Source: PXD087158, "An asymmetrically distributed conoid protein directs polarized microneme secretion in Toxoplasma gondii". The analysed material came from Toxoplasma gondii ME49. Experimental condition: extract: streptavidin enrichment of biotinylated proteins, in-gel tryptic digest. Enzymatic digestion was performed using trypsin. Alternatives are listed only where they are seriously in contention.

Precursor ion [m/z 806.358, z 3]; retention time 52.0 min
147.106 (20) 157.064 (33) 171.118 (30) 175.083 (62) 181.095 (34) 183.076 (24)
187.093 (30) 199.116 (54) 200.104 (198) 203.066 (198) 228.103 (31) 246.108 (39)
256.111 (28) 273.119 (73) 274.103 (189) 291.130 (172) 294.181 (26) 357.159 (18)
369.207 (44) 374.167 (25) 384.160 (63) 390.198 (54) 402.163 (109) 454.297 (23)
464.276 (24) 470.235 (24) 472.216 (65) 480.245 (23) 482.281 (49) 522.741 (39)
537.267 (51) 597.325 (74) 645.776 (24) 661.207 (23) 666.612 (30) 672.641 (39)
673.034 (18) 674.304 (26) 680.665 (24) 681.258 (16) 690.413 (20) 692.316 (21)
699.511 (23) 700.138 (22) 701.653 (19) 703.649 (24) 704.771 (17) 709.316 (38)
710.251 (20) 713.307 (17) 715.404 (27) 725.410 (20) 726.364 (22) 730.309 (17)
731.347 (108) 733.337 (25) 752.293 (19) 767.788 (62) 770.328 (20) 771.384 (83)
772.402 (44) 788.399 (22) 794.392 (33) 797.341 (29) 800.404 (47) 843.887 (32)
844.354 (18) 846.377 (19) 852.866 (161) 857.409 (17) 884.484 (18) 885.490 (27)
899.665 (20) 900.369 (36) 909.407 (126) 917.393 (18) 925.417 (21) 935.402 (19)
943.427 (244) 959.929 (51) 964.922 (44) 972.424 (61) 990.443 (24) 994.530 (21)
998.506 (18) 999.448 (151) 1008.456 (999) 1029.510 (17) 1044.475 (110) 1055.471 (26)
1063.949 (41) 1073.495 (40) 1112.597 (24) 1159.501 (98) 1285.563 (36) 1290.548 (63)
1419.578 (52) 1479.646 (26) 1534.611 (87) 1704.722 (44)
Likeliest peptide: SDAQPTLGLDEMDTPDGHFGGEK [0.99]
Formula: C101H153N27O40S | Explained intensity: 60% | Cleavages seen: 16 of 22 | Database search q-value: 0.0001 | Protein: AP2 domain transcription factor AP2XI-2 (AP2XI2, A0A125YJB8) | Residues: 2182-2204 | Organism: Toxoplasma gondii | Observed mass: 2416.052 Da
Peak labels:
390.198: y4
537.267: y5
731.347: y7
846.377: y8
943.427: y9
472.216: y9++
1044.475: y10
522.741: y10++
1159.501: y11
1290.548: y12
645.776: y12++
1419.578: y13
1534.611: y14
1704.722: y16
852.866: y16++
909.407: y17++
959.929: y18++
1008.456: y19++
203.066: b2
274.103: b3
402.163: b4
187.093: y4-NH3++
925.417: y9-H2O
844.354: y16-NH3++
999.448: y19-H2O++
246.108: a3
374.167: a4
200.104: internal-AQ
597.325: internal-PTLGLD